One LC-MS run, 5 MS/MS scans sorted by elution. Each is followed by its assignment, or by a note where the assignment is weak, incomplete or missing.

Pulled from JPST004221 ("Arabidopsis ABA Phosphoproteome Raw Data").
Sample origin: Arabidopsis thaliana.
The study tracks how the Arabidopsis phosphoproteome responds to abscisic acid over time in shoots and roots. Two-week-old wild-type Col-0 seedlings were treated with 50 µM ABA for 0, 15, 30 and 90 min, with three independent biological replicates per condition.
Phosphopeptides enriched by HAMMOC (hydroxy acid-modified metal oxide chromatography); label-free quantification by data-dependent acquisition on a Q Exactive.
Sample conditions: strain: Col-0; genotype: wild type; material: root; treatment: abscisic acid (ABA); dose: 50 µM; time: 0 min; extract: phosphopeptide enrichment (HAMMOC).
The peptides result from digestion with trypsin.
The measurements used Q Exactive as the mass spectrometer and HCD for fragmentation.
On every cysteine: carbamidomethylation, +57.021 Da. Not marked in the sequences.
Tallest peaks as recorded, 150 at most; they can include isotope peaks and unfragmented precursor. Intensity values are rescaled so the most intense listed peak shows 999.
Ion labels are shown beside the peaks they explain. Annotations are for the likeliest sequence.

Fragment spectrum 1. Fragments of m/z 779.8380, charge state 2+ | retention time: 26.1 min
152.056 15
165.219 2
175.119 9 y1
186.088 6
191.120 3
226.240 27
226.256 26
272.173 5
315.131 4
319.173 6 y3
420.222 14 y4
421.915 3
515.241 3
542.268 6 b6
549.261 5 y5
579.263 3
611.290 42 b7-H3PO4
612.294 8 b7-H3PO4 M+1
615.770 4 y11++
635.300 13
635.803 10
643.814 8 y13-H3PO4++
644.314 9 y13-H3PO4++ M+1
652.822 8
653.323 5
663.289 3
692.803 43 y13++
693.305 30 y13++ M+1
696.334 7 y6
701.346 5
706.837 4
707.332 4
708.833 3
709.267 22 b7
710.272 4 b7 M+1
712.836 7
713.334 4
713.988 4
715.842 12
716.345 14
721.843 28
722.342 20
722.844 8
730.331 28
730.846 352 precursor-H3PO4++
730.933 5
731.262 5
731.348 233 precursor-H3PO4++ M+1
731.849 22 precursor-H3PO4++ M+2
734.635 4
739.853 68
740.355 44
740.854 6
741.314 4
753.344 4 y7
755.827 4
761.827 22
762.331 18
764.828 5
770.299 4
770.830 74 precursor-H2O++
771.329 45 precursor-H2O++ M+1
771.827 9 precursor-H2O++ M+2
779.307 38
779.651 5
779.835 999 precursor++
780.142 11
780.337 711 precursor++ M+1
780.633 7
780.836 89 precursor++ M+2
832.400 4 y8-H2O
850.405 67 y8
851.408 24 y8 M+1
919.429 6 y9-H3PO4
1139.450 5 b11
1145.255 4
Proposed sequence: SSPGGRS(ph)PGFETGSR
Confidence: 0.99
Runners-up: nothing close
Monoisotopic mass: 1557.6573 Da
Mass error: +2.7 ppm
Residues the ladder does not order: P3-G4, G5-R6, G13-S14

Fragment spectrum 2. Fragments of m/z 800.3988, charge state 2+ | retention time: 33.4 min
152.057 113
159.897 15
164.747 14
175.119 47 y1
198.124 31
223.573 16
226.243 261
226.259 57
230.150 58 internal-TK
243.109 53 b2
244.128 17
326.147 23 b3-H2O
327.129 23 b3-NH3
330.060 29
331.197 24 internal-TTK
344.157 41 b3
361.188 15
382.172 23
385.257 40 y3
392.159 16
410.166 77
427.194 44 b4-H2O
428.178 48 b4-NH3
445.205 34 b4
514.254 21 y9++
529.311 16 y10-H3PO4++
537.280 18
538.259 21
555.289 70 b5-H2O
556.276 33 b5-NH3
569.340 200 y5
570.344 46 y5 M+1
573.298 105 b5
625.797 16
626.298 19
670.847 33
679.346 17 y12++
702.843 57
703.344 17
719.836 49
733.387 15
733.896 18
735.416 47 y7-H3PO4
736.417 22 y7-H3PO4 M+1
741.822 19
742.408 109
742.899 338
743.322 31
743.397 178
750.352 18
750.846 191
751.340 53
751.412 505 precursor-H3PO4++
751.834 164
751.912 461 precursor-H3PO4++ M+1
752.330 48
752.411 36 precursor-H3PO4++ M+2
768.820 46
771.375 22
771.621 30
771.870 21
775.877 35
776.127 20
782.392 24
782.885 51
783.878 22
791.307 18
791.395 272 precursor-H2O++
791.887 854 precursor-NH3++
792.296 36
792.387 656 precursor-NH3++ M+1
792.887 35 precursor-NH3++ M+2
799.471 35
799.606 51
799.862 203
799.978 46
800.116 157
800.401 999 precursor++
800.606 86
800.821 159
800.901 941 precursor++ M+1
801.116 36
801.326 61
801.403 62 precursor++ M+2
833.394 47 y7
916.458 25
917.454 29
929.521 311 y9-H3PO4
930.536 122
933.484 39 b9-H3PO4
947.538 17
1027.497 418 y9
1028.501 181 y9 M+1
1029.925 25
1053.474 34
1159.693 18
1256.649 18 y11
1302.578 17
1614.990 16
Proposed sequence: QNTTKPPPS(ph)PSPLR
Confidence: 0.98
Runners-up: nothing close
Monoisotopic mass: 1598.7818 Da
Mass error: +0.8 ppm
Residues the ladder does not order: Q1-N2, P8-S9, P10-S11, P12-L13

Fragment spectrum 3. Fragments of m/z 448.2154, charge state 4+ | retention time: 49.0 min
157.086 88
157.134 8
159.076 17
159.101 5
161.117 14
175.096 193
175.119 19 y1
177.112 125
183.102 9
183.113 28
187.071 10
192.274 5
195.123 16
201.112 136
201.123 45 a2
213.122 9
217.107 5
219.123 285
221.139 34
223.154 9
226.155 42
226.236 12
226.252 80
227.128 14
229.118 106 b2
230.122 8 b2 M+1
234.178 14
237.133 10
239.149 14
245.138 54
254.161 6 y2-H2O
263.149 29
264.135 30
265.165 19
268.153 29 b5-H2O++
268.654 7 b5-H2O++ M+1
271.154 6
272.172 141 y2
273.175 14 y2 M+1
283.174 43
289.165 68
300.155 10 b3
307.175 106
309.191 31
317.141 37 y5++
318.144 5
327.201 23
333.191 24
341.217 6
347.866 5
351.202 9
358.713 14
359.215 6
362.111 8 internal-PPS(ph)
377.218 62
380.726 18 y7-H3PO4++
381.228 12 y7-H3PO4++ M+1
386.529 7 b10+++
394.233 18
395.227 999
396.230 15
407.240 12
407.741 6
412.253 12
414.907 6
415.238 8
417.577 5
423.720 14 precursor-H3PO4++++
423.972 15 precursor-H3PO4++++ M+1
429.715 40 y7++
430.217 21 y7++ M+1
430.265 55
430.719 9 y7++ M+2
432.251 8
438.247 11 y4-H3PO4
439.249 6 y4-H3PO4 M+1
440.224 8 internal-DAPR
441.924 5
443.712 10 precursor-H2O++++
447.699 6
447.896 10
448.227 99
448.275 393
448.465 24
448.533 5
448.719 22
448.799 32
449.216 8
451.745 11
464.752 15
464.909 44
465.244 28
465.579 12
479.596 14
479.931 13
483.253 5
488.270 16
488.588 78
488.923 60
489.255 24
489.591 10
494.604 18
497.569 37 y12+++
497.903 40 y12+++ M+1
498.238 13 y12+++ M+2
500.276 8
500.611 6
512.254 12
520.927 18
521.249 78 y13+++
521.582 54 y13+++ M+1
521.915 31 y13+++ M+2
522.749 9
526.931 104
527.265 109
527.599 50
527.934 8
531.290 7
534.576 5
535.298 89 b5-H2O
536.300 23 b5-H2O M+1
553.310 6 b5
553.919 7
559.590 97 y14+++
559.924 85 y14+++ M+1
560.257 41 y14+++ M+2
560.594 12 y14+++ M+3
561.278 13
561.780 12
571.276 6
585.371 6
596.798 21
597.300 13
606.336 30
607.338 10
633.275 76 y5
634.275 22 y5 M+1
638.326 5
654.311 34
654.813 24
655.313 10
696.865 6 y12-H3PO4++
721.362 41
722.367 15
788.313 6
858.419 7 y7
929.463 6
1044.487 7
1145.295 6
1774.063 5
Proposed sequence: LDAPRPTT(ph)PKPPS(ph)PR
Confidence: 0.85
Runners-up: LDAPRPT(ph)TPKPPS(ph)PR [0.15]
These differ only in where the modification sits.
Monoisotopic mass: 1788.8325 Da
Mass error: -0.0 ppm
Residues the ladder does not order: P4-R5, P6-T8, P9-K10, P11-S13

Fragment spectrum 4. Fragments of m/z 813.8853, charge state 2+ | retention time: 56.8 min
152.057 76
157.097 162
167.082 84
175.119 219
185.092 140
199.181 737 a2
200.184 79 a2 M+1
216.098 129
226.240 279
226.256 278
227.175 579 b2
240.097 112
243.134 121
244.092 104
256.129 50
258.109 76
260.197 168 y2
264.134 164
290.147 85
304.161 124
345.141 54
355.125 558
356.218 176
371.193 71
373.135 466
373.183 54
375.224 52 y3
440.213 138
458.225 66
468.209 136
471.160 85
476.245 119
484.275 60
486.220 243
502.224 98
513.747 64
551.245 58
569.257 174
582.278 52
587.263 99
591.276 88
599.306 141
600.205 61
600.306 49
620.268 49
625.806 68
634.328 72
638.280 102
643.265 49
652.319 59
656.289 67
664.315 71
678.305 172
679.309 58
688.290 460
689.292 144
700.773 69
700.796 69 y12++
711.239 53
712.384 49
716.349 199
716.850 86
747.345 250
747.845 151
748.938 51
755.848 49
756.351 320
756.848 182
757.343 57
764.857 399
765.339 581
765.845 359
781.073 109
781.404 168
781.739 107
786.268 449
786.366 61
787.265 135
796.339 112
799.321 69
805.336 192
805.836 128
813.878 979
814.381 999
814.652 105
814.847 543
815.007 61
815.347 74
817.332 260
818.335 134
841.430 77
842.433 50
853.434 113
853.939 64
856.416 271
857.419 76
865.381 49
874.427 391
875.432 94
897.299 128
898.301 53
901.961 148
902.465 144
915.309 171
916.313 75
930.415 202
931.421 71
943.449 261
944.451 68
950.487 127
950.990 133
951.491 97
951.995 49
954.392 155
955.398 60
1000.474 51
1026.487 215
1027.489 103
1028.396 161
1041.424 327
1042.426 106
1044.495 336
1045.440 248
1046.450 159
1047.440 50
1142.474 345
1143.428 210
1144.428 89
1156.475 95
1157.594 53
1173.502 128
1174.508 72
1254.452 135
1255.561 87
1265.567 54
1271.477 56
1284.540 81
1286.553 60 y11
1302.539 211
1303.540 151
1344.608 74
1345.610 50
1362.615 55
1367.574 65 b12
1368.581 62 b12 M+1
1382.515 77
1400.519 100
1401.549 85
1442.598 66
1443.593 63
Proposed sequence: ILNDS(ph)DSGELKDIK
Confidence: 0.75
Runners-up: ILNDSDS(ph)GELKDIK [0.15]
These differ only in where the modification sits.

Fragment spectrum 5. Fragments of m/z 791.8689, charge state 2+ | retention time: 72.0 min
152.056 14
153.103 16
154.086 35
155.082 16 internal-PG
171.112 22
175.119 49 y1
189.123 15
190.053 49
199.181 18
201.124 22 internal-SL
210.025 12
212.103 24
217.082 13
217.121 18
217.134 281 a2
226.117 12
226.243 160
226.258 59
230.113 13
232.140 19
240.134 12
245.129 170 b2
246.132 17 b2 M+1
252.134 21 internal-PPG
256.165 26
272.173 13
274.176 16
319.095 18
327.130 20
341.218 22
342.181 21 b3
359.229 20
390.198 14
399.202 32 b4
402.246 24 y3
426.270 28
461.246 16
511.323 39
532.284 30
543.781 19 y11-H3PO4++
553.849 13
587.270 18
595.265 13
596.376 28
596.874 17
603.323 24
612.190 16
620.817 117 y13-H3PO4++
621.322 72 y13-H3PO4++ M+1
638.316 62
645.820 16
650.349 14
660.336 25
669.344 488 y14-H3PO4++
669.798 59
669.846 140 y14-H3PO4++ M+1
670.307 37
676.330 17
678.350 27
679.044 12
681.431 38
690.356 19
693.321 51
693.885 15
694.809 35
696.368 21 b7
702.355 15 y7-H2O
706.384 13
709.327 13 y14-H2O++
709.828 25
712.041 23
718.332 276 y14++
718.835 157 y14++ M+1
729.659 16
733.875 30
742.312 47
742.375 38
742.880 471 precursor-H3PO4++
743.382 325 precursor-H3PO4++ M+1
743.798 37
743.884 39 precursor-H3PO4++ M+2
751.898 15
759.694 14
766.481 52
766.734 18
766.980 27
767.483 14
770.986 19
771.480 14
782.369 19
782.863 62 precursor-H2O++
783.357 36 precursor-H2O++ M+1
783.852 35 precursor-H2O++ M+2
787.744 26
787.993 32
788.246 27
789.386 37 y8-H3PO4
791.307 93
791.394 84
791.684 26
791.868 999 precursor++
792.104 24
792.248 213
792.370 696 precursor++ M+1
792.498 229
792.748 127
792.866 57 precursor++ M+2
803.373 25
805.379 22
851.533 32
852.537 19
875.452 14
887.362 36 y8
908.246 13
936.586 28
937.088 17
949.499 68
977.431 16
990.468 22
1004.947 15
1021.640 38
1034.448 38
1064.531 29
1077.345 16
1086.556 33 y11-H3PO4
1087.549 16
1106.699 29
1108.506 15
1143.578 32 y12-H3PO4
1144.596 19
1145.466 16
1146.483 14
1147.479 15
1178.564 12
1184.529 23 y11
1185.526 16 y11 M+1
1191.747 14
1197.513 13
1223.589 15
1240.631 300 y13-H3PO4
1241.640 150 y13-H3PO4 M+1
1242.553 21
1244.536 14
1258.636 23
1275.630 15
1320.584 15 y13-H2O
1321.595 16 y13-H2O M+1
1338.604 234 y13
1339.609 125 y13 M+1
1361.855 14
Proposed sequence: FPPGPSLS(ph)SSGSLNR
Confidence: 0.40
Runners-up: FPPGPSLSS(ph)SGSLNR [0.30]; FPPGPSLSSS(ph)GSLNR [0.15]; FPPGPSLSSSGS(ph)LNR [0.15]
These differ only in where the modification sits.